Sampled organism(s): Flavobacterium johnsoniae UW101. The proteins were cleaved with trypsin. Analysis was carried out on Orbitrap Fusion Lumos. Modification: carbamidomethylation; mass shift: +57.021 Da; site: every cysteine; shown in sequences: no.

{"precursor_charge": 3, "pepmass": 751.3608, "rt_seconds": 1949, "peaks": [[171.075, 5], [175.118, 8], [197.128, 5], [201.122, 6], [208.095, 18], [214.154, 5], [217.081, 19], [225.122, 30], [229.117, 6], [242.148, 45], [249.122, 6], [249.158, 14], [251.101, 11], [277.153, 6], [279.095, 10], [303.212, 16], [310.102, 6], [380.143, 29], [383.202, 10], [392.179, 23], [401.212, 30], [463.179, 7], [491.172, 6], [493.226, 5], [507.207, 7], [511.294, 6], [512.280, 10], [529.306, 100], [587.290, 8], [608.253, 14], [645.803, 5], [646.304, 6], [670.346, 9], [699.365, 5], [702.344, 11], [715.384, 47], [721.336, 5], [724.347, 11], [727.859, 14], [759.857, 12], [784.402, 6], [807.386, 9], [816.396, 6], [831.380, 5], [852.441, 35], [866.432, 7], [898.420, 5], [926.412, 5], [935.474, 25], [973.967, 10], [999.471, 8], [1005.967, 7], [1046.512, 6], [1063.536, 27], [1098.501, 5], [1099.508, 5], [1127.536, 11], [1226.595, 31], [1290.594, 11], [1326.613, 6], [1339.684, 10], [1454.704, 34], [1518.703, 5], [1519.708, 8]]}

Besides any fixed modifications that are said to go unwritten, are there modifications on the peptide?
Yes - oxidation on M11.

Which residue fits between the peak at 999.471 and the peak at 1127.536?
With a residue mass of 128.059, glutamine (Q) matches the gap of 128.065.

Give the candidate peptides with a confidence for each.
LQTDYIDLYQM[+15.9949]HWPERK
Match probability: 0.99
Lower-ranked matches: none found

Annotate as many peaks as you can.
529.306: y4
715.384: y5
242.148: b2
852.441: y6
1454.704: y11-CH4SO
1226.595: y9-CH4SO
225.122: b2-NH3
380.143: TDY internal
1063.536: y8-CH4SO
935.474: y7-CH4SO
392.179: DYI internal
217.081: TD internal
303.212: y2
727.859: y11-CH4SO++
249.158: YI-CO internal
759.857: y11++
1127.536: y8
251.101: DY-CO internal
1290.594: y9
702.344: y10++
279.095: DY internal
512.280: y4-NH3
973.967: y15-CH4SO++
383.202: PER internal
1339.684: y10-CH4SO
670.346: y10-CH4SO++
807.386: y12-H2O++
999.471: y7
1519.708: y11 isotope
507.207: DYID internal
1005.967: y15++
816.396: y12++
511.294: y4-H2O
646.304: y9++ isotope
784.402: y12-CH4SO++
229.117: ID internal
201.122: ID-CO internal
277.153: YI internal
1518.703: y11
645.803: y9++
493.226: TDYI internal
214.154: a2
831.380: b7-H2O

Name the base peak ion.
For m/z 529.306, the assignment is y4: the last 4 residues (PERK), charge 1+.

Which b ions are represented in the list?
b2.